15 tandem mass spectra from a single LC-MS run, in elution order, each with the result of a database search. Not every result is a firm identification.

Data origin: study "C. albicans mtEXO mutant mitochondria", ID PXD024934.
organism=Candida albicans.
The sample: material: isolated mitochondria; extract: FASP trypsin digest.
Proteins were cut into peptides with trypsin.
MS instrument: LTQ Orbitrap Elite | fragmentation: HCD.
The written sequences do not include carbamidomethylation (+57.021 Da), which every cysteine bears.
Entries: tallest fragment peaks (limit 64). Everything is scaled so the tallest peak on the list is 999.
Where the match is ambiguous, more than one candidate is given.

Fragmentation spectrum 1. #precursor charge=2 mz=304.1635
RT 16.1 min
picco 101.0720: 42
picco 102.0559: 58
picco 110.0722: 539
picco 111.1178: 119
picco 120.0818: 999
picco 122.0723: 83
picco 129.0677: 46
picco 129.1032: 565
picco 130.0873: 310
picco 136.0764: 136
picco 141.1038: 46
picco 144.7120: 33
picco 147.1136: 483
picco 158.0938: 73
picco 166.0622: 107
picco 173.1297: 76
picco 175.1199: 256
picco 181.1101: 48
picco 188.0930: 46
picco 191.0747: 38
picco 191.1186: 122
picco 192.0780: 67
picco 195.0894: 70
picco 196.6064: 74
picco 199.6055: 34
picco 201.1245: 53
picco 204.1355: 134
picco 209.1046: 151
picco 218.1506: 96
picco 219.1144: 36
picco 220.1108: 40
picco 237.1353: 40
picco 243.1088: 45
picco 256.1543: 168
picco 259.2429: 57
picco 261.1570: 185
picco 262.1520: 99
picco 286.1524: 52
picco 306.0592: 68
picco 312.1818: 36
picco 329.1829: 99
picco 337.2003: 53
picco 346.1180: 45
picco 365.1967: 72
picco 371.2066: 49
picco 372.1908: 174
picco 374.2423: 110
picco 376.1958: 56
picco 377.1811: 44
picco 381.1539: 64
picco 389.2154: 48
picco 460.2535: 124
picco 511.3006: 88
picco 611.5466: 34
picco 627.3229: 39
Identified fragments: none
Suggested sequence: no peptide assigned

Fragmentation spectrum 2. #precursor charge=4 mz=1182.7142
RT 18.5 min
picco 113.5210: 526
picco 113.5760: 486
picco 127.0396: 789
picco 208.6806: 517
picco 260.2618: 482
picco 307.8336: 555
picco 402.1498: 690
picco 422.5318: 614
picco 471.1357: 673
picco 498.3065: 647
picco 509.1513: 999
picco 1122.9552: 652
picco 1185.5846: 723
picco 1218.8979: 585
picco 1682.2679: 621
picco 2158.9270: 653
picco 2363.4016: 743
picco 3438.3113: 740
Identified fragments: none
Suggested sequence: unidentified

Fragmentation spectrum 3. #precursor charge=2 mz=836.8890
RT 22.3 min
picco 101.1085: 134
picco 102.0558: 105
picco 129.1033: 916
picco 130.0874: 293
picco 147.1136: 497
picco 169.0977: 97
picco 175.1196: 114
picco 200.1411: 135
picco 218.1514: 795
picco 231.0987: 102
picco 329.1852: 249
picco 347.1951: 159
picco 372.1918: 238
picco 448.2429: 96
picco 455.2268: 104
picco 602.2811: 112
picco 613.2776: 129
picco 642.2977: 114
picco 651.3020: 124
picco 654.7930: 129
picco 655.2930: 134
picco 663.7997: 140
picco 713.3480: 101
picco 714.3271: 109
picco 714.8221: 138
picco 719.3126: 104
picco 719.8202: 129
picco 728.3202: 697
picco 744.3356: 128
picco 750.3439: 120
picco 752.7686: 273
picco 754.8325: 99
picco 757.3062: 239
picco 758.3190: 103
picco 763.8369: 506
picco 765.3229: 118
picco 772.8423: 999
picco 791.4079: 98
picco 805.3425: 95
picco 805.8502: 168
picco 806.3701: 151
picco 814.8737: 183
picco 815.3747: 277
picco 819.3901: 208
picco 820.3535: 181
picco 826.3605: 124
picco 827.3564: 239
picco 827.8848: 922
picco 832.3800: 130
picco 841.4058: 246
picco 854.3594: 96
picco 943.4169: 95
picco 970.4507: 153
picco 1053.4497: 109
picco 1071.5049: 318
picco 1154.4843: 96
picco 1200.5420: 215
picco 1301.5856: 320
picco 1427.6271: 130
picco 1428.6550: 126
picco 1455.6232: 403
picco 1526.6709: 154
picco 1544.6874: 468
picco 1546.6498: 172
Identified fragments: none
Suggested sequence: unassigned

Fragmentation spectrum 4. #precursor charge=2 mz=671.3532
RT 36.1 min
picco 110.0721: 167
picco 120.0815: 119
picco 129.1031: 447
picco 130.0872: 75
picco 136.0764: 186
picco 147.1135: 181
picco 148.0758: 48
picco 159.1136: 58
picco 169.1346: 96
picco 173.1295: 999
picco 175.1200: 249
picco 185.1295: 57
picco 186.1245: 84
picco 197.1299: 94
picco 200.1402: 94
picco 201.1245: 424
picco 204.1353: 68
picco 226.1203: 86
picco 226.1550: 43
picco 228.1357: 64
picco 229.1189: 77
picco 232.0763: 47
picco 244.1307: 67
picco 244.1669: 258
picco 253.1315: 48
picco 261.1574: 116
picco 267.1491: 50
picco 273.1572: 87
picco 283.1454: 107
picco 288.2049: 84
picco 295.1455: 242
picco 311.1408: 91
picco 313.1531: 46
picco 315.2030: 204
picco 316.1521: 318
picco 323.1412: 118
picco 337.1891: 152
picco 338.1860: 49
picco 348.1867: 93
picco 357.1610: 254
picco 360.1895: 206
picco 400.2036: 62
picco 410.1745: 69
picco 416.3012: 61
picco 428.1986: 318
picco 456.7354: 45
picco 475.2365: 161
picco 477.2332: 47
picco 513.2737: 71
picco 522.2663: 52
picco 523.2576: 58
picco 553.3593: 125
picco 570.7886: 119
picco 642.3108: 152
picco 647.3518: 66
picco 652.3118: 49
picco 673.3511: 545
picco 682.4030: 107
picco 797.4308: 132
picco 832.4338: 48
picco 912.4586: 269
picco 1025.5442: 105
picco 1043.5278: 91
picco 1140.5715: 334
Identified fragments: 175.1200 (y1 +R); 288.2049 (y2 +L); 416.3012 (y3 +K); 553.3593 (y4 +H); 682.4030 (y5 +E); 797.4308 (y6 +D); 912.4586 (y7 +D); 456.7354 (y7++); 1025.5442 (y8 +I); 513.2737 (y8++); 1140.5715 (y9 +D); 570.7886 (y9++); 201.1245 (b2 +SI); 316.1521 (b3 +D); 173.1295 (a2); 110.0721 (H immonium)
Suggested sequence: SIDIDDEHKLR via the M+1 peak
Confidence in the match: strong
Alternatives: -

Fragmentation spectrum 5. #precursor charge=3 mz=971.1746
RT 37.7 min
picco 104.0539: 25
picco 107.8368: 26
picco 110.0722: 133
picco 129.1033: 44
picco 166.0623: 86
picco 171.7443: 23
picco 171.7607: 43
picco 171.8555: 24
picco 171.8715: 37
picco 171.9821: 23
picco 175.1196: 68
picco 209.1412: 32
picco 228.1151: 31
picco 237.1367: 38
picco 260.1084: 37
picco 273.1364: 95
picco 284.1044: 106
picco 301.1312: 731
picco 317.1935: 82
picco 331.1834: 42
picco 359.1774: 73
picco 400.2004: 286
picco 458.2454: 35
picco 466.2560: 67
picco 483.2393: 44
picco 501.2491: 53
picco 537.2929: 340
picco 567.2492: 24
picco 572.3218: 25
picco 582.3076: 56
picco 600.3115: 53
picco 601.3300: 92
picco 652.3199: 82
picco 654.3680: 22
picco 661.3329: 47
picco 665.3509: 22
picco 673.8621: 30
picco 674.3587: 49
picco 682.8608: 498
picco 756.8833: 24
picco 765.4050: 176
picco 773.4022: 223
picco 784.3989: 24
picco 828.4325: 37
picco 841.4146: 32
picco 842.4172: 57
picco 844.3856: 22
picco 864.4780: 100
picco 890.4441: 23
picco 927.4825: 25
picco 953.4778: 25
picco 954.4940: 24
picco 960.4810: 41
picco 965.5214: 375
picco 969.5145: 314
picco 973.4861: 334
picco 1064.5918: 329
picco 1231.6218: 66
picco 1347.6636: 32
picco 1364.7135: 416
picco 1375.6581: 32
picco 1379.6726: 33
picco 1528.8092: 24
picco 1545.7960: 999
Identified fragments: none
Suggested sequence: not identified

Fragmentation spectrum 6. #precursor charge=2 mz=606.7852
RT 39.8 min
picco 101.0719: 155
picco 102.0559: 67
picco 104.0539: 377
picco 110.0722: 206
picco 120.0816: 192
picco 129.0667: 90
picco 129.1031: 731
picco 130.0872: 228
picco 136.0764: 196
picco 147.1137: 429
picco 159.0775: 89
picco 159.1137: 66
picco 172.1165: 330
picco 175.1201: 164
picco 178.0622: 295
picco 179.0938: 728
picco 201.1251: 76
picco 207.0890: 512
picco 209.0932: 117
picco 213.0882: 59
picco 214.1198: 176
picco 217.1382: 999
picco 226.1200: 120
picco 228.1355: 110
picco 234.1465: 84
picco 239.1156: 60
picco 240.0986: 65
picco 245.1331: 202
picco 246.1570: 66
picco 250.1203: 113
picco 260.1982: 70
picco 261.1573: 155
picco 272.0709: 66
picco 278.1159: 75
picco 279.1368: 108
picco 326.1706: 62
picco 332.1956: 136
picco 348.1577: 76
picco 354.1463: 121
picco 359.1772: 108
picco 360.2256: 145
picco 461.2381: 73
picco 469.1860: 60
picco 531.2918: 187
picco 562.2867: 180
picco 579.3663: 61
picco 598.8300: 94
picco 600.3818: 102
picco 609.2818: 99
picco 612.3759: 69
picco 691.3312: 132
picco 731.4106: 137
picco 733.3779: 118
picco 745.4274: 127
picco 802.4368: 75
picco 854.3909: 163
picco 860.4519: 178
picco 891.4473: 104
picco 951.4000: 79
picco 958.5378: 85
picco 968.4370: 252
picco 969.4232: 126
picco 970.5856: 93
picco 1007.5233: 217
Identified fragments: 147.1137 (y1 +K); 261.1573 (y2 +N); 969.4232 (y8); 129.1031 (y1-H2O); 130.0872 (y1-NH3); 609.2818 (y5-NH3); 226.1200 (b2-H2O); 326.1706 (b3-NH3); 102.0559 (E immonium); 104.0539 (M immonium); 136.0764 (Y immonium)
Suggested sequence: KDVDEAYMNK
Confidence in the match: weak
Alternatives: -

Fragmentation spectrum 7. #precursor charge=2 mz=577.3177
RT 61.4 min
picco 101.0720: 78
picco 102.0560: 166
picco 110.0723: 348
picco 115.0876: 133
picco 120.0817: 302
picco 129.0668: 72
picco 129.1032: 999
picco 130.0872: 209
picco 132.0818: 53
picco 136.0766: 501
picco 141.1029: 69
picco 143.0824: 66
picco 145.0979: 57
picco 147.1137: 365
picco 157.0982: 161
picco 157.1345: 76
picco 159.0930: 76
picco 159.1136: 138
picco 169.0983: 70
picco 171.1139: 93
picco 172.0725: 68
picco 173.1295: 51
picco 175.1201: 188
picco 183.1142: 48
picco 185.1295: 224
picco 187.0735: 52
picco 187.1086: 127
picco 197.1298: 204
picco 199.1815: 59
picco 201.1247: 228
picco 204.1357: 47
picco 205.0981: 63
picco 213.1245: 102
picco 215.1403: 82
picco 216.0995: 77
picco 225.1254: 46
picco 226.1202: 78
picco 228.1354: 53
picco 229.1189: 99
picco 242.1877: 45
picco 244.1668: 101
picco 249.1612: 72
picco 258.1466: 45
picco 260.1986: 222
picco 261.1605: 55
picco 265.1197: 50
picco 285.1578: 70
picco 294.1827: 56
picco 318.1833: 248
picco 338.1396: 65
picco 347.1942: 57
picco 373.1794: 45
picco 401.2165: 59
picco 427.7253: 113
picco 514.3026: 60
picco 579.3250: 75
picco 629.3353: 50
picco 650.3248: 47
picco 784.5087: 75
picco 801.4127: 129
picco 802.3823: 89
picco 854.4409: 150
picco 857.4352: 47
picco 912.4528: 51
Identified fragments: 175.1201 (y1 +R); 401.2165 (y3 +PE); 514.3026 (y4 +I); 629.3353 (y5 +D); 854.4409 (y7 +PQ); 427.7253 (y7++); 187.1086 (b2 +SV); 169.0983 (b2-H2O); 159.1136 (a2); 101.0720 (Q immonium); 102.0560 (E immonium)
Suggested sequence: SVLPQDIPER
Confidence in the match: strong
Alternatives: -

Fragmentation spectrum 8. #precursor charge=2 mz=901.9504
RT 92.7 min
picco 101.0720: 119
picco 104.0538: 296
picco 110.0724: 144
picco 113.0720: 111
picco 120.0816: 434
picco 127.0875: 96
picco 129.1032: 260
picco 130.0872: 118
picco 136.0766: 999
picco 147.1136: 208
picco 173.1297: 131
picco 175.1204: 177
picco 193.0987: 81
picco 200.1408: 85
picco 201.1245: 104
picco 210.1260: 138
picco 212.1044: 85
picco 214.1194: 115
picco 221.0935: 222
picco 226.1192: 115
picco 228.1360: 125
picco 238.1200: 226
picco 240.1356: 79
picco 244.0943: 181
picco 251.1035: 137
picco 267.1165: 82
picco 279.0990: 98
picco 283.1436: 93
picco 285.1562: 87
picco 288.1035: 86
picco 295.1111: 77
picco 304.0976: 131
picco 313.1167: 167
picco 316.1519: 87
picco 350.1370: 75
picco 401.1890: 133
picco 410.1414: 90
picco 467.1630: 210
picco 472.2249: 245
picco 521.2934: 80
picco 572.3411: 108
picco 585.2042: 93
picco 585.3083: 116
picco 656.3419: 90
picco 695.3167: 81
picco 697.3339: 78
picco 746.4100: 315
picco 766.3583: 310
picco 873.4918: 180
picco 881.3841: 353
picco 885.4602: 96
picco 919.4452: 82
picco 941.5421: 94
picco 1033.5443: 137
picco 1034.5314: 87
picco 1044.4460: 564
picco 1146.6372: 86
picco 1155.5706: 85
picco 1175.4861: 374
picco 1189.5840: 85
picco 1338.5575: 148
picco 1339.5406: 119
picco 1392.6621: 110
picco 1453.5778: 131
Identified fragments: 147.1136 (y1 +K); 521.2934 (y5); 746.4100 (y7 +PQ); 1033.5443 (y10 +SSI); 1146.6372 (y11 +L); 244.0943 (b2 +DQ); 129.1032 (y1-H2O); 130.0872 (y1-NH3); 313.1167 (b3-H2O); 101.0720 (Q immonium); 136.0766 (Y immonium)
Suggested sequence: DQSYYLSSIPQSSLSK
Confidence in the match: moderate
Alternatives: -

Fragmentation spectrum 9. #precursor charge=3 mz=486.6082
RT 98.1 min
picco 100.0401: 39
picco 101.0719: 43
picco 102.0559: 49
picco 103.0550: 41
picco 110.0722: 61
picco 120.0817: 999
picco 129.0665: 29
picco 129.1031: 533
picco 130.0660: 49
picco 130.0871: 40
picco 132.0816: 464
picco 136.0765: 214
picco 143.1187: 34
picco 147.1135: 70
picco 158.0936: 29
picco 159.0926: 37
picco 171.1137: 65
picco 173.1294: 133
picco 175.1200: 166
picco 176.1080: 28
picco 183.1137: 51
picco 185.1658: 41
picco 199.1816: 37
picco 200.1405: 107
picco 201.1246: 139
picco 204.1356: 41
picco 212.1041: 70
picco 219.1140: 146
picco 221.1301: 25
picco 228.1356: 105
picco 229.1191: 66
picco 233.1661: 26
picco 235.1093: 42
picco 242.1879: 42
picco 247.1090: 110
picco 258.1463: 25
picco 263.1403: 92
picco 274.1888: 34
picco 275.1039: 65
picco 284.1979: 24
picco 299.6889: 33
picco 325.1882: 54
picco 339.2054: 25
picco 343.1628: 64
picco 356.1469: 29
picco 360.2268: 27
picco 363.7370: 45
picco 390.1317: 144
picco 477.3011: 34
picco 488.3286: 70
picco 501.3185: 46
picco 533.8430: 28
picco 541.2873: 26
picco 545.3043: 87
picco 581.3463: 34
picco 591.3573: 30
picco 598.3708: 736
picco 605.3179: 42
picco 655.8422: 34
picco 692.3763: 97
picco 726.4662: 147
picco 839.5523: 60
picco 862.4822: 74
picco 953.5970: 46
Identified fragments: none
Suggested sequence: no confident match

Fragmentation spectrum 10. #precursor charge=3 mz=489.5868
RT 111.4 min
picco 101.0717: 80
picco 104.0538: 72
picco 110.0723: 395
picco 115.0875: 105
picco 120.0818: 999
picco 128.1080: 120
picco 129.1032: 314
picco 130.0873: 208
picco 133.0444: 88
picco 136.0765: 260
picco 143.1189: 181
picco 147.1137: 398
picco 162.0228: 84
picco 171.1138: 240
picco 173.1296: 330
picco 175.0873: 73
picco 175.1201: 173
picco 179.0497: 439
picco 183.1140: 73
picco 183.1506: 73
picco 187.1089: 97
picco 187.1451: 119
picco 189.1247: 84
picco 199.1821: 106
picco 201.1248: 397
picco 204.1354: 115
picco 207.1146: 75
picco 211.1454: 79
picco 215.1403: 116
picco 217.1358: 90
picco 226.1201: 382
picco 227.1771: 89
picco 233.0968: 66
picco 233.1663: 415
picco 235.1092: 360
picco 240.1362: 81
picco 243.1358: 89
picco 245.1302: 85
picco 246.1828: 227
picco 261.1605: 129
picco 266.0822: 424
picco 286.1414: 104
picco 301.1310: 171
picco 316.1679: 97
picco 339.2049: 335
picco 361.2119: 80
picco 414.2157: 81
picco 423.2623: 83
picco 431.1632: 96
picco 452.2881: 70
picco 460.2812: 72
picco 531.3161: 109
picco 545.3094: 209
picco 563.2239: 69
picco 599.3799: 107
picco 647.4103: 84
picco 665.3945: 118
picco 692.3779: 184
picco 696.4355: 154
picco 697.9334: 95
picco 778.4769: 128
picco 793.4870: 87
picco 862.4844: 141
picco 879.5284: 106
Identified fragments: none
Suggested sequence: unidentified

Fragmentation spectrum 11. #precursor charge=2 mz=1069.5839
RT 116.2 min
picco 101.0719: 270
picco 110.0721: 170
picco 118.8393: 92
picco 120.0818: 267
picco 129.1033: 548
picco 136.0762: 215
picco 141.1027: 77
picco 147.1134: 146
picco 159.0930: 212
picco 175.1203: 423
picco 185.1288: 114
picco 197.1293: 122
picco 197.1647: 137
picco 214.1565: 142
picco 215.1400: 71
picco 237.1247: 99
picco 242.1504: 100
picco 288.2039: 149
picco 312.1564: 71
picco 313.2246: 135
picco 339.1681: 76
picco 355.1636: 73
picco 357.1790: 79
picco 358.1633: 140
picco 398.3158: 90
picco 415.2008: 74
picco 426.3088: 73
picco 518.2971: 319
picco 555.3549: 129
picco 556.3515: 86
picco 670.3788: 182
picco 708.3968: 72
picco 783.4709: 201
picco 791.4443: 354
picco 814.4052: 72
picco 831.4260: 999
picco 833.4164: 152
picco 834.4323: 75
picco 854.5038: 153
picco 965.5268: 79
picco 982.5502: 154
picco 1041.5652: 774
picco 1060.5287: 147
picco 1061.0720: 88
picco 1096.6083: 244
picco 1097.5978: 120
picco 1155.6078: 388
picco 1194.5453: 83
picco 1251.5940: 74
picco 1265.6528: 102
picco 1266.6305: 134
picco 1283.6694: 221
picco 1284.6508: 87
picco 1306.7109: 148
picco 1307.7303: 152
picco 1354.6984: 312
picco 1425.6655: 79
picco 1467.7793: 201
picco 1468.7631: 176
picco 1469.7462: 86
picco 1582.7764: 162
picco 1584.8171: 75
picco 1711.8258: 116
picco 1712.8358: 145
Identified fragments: none
Suggested sequence: no reliable match

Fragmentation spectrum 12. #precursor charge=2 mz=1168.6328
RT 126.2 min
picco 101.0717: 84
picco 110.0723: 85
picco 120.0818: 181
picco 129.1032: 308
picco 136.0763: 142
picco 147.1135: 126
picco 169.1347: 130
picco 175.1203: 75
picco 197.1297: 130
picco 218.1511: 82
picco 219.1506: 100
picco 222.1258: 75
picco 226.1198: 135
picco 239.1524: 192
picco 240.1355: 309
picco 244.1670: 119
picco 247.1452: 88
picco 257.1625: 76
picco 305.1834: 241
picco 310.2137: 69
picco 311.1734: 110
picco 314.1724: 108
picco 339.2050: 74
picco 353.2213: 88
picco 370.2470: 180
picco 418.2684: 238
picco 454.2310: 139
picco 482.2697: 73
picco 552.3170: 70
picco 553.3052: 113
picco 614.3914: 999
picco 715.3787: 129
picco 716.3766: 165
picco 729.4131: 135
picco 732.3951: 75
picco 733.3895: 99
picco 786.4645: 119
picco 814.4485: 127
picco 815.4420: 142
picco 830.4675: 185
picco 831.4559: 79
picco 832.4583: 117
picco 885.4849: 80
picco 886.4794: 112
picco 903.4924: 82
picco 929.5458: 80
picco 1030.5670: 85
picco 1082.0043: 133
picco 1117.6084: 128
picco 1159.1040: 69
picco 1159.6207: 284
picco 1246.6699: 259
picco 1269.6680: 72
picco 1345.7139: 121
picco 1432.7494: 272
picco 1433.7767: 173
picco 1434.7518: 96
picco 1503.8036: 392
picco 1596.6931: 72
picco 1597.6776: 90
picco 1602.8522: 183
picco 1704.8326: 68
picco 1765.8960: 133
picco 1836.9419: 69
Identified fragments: none
Suggested sequence: none found

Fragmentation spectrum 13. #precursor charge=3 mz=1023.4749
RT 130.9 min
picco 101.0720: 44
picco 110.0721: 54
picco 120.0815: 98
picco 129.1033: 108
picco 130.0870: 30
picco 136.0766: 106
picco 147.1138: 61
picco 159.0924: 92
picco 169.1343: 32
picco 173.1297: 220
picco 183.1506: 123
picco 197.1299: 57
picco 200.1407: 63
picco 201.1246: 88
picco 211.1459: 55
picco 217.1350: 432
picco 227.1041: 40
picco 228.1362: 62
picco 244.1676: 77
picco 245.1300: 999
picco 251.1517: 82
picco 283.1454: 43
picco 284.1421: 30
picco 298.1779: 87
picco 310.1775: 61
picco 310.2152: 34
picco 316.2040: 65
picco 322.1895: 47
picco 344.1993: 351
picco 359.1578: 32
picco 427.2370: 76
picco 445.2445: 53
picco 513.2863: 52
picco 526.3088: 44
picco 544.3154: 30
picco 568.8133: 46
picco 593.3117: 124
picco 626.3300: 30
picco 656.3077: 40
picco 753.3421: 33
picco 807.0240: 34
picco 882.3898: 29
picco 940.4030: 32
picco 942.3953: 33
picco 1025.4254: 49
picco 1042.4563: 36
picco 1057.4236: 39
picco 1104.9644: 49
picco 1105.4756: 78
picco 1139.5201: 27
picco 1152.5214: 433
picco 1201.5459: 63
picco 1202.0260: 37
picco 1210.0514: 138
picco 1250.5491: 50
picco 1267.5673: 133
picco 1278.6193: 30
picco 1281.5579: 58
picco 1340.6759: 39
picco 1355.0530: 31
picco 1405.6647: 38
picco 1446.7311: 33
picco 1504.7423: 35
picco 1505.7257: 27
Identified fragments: none
Suggested sequence: no reliable match

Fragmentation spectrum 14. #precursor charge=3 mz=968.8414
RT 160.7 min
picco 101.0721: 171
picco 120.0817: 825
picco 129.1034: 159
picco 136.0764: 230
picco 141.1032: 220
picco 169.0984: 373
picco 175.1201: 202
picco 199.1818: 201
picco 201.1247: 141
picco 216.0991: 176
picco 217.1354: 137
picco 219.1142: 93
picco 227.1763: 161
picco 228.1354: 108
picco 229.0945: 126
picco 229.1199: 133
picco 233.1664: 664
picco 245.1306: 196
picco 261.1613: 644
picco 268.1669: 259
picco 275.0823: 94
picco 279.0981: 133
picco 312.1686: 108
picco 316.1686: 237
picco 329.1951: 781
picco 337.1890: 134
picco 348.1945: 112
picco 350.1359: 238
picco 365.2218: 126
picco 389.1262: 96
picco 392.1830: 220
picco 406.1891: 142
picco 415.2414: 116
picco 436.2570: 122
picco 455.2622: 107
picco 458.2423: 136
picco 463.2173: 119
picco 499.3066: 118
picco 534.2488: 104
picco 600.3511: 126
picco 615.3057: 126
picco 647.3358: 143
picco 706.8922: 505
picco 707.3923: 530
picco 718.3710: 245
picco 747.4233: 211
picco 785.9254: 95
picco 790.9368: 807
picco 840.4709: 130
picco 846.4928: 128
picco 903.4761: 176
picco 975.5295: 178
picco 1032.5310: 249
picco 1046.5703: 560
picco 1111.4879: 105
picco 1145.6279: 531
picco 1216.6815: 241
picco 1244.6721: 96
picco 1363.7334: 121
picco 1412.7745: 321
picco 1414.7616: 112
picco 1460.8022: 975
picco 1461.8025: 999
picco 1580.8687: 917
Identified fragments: none
Suggested sequence: none found
Several fragments fit a peptide of similar m/z: FLSQPFAVAEVFTGIPGR [z=2] - 175.1201 (y1); 261.1613 (b2); 329.1951 (y3); 348.1945 (b3); 975.5295 (y9); 1145.6279 (y11); 1363.7334 (y13)

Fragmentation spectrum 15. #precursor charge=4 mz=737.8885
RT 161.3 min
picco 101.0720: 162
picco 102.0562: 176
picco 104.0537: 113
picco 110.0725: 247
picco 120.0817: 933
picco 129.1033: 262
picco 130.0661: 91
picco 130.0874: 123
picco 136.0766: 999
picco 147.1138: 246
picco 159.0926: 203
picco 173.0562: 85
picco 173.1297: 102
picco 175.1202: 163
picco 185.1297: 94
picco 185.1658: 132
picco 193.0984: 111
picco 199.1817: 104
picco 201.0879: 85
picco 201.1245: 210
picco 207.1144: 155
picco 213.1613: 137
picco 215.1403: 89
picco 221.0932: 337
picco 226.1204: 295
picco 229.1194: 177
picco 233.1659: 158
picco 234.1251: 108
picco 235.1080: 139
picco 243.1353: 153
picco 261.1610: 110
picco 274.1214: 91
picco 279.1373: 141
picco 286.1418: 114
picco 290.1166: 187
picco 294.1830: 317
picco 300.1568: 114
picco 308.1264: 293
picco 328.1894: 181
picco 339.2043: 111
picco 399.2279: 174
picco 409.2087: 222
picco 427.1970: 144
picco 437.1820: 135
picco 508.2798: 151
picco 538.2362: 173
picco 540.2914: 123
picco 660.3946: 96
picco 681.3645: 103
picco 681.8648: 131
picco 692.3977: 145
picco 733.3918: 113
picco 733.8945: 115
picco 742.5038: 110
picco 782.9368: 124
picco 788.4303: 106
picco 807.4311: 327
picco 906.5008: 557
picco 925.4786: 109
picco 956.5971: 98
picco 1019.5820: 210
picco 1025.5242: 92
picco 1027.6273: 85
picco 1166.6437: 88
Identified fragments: none
Suggested sequence: no peptide assigned